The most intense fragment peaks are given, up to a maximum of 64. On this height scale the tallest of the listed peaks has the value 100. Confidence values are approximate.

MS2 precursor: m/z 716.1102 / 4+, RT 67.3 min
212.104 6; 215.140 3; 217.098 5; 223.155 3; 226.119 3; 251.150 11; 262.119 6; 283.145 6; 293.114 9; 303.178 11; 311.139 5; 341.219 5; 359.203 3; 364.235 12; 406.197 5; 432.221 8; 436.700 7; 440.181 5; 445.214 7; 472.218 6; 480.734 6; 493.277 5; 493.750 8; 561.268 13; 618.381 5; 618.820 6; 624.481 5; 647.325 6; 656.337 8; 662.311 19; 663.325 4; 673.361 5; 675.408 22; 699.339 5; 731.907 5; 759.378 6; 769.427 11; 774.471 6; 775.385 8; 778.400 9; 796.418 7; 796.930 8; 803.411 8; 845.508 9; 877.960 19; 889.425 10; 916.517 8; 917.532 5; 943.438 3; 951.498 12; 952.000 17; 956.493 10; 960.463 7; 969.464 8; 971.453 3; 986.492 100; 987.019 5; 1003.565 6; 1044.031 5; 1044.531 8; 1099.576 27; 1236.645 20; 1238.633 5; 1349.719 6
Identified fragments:
m/z 303.178: y2
m/z 432.221: y3
m/z 561.268: y4
m/z 662.311: y5
m/z 986.492: y8
m/z 493.750: y8++
m/z 1099.576: y9
m/z 1236.645: y10
m/z 618.820: y10++
m/z 1349.719: y11
m/z 731.907: y12++
m/z 796.418: y13++
m/z 877.960: y14++
m/z 951.498: y15++
m/z 262.119: b2
m/z 647.325: b5
m/z 775.385: b6
m/z 889.425: b7
m/z 445.214: b7++
m/z 960.463: b8
m/z 480.734: b8++
m/z 987.019: b16++
m/z 1044.031: b17++
m/z 969.464: y8-NH3
m/z 436.700: b7-NH3++
m/z 943.438: b8-NH3
m/z 472.218: b8-NH3++
m/z 212.104: internal PN
m/z 215.140: internal LT
m/z 223.155: internal LH-CO
m/z 251.150: internal LH
m/z 283.145: internal FY-CO
m/z 293.114: internal YE
m/z 311.139: internal FY
m/z 364.235: internal ILH
m/z 406.197: internal YEI
m/z 440.181: internal FYE
m/z 493.277: internal EILH
m/z 952.000: y15++ iso1
m/z 1044.531: b17++ iso1
Best candidate: FNKEQQNAFYEILHLPNLTEEQR
Reliability: 99%
Competing matches: -
Modified residues: none
Calculated mass: 2860.4144 Da
Explained intensity: 73%
Source protein: Immunoglobulin G-binding protein A (spa, P38507)
Residues: 274-296
Neutral mass: 2860.412 Da

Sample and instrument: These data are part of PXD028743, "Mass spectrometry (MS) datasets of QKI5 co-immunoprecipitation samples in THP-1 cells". Derived from Homo sapiens. The sample: strain: THP-1; material: nuclear lysate; treatment: anti-QKI5 immunoprecipitation. Protein cleavage by trypsin. Acquisition: HCD on Q Exactive.